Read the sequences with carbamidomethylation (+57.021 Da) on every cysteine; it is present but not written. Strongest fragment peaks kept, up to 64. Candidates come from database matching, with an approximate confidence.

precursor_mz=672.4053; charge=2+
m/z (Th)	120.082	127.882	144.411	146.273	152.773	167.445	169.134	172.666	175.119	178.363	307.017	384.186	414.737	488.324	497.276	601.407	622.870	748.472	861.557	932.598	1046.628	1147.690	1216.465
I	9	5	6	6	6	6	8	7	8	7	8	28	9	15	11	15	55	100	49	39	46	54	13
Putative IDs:
1. VPTNAIFITVLR (confidence 0.99)
Molecular formula: C63H106N16O16
Monoisotopic mass: 1342.7973 Da
Precursor neutral mass: 1342.796 Da
Order not fixed by the main ion series: T9-L11
What each peak is: 120.082 (immonium F), 169.134 (a2), 175.119 (y1), 384.186 (internal PTNA), 488.324 (y4), 497.276 (internal PTNAI), 601.407 (y5), 622.870 (y11(2+)), 748.472 (y6), 861.557 (y7), 932.598 (y8), 1046.628 (y9), 1147.690 (y10)

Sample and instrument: Species of origin: Homo sapiens. MS/MS fragmentation: HCD.